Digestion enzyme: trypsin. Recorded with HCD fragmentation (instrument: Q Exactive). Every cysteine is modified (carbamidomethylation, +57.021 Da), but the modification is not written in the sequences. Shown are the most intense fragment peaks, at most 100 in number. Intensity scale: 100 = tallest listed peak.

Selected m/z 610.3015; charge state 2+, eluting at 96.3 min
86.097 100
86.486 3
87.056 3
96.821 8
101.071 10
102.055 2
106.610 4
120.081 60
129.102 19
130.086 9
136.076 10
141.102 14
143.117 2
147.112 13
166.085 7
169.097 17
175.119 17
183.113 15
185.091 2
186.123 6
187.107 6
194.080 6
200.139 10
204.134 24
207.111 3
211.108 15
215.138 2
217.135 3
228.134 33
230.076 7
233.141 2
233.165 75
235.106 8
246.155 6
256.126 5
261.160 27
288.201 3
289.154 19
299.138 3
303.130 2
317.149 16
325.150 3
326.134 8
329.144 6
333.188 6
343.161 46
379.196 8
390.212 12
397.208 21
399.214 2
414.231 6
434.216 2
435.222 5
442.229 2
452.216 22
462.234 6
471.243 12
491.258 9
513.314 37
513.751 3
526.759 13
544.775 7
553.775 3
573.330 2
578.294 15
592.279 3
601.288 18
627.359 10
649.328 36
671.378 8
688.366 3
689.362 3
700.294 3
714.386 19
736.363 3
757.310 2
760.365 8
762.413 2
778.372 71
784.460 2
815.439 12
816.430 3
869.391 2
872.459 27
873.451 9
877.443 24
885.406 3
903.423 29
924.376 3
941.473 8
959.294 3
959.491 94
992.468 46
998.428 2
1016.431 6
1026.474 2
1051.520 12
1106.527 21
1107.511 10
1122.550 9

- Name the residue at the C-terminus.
  Lysine, K.

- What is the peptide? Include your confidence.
  LNDVEASTGWK
Estimated confidence: 0.99

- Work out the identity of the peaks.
  147.11 y1 | 333.19 y2 | 390.21 y3 | 491.26 y4 | 578.29 y5 | 649.33 y6 | 778.37 y7 | 877.44 y8 | 992.47 y9 | 228.13 b2 | 343.16 b3 | 442.23 b4 | 129.10 y1-H2O | 130.09 y1-NH3 | 760.37 y7-H2O | 211.11 b2-NH3 | 325.15 b3-H2O | 326.13 b3-NH3 | 869.39 b9-H2O | 200.14 a2 | 414.23 a4 | 329.14 NDV internal | 86.10 imm. L/I | 87.06 imm. N | 102.06 imm. E
Likely also present: LFSGTSNPGLAR (2+), giving 175.12 y1 | 246.16 y2 | 261.16 b2 | 513.31 y5 | 627.36 y6 | 714.39 y7 | 815.44 y8 | 872.46 y9 | 959.49 y10